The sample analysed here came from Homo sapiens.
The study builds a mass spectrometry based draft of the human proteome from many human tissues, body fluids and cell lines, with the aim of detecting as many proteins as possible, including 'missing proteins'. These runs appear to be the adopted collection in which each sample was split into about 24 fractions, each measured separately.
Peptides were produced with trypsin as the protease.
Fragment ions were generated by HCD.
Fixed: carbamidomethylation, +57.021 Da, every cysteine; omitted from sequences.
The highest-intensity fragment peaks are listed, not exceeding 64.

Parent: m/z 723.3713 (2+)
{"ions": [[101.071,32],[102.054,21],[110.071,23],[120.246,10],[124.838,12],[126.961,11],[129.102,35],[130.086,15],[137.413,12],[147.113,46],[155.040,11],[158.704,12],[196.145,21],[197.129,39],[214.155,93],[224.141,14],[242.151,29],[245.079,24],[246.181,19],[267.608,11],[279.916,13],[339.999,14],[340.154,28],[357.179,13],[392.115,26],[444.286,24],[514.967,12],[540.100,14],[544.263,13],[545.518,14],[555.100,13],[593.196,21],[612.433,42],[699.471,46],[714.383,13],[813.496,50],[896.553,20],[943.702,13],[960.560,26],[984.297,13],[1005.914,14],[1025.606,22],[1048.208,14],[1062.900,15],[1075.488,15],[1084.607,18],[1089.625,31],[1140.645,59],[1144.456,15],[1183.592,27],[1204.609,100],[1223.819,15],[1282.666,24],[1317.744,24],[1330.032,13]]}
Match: QLDEM(ox)NSPRIVK
Match confidence: 0.90
PTMs: oxidation on M5
Error: -4.4 ppm
Matched intensity: 39%
Bond coverage: 5 of 11
Protein's organism: Homo sapiens
Neutral mass: 1444.728 Da
Order taken from the database: Q1-L2, E4-M5, N6-I10
Annotation: 101.07 (a1), 102.05 (immonium E), 129.10 (y1-H2O), 130.09 (y1-NH3), 147.11 (y1), 214.16 (a2), 224.14 (b2-H2O), 242.15 (b2), 246.18 (y2), 340.15 (b3-NH3), 357.18 (b3), 392.12 (internal-DEM(ox)), 813.50 (y7), 1204.61 (y10)